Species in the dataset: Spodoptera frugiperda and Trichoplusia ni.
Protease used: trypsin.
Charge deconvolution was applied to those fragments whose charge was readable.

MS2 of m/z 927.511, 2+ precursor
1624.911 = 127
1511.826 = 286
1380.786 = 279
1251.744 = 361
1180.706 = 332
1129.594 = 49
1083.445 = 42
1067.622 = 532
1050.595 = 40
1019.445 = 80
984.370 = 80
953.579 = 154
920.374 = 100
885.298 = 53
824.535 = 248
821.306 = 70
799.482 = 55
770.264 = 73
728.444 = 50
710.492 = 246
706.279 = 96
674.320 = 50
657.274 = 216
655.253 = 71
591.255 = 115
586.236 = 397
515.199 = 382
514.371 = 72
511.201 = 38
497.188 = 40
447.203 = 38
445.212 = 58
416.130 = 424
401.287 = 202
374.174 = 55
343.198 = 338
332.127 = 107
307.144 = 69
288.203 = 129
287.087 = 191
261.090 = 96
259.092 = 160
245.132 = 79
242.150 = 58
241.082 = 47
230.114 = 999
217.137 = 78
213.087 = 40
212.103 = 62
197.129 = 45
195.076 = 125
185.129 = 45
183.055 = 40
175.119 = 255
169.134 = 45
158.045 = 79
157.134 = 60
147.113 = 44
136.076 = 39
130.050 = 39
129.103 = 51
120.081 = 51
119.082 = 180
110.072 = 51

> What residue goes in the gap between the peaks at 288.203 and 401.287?
The step is 113.084; leucine or isoleucine (L/I) has residue mass 113.084 and matches it.

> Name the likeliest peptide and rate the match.
TQIMEAINENPVIIIR - very strong, 99%

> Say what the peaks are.
* 157.134 = internal AI-CO
* 169.134 = internal PV-CO
* 175.119 = y1
* 185.129 = internal AI
* 197.129 = internal PV
* 212.103 = b2-H2O
* 213.087 = b2-NH3
* 217.137 = internal IM-CO
* 230.114 = b2
* 242.150 = internal QI
* 245.132 = internal IM
* 261.090 = internal ME
* 288.203 = y2
* 332.127 = internal MEA
* 343.198 = b3
* 374.174 = internal IME
* 401.287 = y3
* 445.212 = internal IMEA
* 514.371 = y4
* 674.320 = b6
* 710.492 = y6
* 824.535 = y7
* 953.579 = y8
* 1050.595 = y9-NH3
* 1067.622 = y9
* 1180.706 = y10
* 1251.744 = y11
* 1380.786 = y12
* 1511.826 = y13
* 1624.911 = y14

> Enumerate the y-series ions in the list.
y1, y2, y3, y4, y6, y7, y8, y9, y10, y11, y12, y13 and y14.

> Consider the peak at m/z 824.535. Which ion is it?
The signal at m/z 824.535 is annotated y7: the last 7 residues (NPVIIIR), charge 1+.

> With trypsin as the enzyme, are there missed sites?
None present.

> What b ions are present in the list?
b2, b3 and b6.